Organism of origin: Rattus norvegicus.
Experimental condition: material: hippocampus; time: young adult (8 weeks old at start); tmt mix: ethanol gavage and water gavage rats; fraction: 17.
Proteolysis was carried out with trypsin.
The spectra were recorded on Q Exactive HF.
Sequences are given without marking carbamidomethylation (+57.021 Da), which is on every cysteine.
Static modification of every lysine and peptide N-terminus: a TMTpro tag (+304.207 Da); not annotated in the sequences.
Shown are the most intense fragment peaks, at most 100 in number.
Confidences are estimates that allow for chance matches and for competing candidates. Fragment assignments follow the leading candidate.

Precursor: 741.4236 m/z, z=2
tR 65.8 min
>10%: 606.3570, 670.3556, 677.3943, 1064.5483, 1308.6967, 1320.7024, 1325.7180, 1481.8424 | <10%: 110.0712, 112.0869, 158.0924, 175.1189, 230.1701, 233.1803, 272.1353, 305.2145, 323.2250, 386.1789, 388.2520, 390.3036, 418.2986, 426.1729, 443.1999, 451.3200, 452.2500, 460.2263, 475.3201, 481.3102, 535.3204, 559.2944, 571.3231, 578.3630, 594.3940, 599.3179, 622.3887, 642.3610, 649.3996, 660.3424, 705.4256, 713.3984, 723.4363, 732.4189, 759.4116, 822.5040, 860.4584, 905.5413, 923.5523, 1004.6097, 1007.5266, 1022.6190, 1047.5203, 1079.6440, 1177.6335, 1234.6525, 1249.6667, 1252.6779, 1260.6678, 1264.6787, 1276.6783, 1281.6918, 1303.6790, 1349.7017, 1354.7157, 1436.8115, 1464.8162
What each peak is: 175.12 y1 +R, 460.23 y4 +GNN, 559.29 y5 +V, 660.34 y6 +T, 759.41 y7 +V, 860.46 y8 +T, 1007.53 y9 +F, 1064.55 y10 +G, 418.30 b1 +L, 475.32 b2 +G, 622.39 b3 +F, 723.44 b4 +T, 822.50 b5 +V, 923.55 b6 +T, 1022.62 b7 +V, 1079.64 b8 +G, 158.09 y1-NH3, 272.14 y2-NH3, 386.18 y3-NH3, 443.20 y4-NH3, 1047.52 y10-NH3, 705.43 b4-H2O, 905.54 b6-H2O, 1004.61 b7-H2O, 390.30 a1, 594.39 a3, 732.42 precursor-H2O^2, 1481.84 precursor, 112.09 Imm-R-NH3, 305.21 tag ion
Sequence: LGFTVTVGNNR, probability 0.99
PTMs: only the fixed ones; Calculated monoisotopic mass: 1480.8323 Da; Bond coverage: 9 of 10; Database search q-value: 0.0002; Protein: Tripeptidyl-peptidase 2 (Tpp2, Q64560); Position in protein: 521-531; Species: Rattus norvegicus